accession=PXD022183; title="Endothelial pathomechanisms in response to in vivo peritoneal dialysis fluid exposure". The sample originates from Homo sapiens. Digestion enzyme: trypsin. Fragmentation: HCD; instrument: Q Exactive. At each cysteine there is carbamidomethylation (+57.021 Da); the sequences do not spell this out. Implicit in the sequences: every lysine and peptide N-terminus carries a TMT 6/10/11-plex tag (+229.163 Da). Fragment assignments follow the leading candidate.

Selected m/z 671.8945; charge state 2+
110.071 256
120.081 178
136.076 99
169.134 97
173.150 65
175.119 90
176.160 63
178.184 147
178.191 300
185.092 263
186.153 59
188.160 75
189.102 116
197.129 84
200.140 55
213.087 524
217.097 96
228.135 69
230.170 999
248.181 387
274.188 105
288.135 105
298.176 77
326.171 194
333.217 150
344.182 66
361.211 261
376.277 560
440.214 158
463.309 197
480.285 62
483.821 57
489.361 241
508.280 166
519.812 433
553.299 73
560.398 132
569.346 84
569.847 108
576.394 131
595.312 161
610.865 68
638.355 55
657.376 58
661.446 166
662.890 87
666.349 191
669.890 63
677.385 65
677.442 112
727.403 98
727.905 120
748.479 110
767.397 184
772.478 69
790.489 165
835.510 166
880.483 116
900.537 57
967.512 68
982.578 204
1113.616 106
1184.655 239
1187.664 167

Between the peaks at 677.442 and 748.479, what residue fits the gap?
The gap equals 71.037 and corresponds to alanine (A), which has a residue mass of 71.037.

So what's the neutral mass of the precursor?
Computed: 1341.774 Da. Method: (m/z − 1.00728) × 2.

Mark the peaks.
  120.081 immonium F
  230.170 whole tag
  333.217 a1
  361.211 b1
  376.277 y1
  463.309 y2
  480.285 a2
  508.280 b2
  576.394 y3
  595.312 b3
  638.355 a4
  662.890 prec-H2O++
  666.349 b4
  677.442 y4
  748.479 y5
  767.397 b5
  835.510 y6
  880.483 b6
  967.512 b7
  982.578 y7

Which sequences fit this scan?
MFSATLSK
Confidence: almost certain, 99%
Next best: none close

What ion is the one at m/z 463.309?
The peak at m/z 463.309 is y2: the last 2 residues (SK), charge 1+.

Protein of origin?
ATP-dependent RNA helicase DDX39A (DDX39A, O00148), residues 225 to 232; the same sequence is also encoded elsewhere (other genes: 1).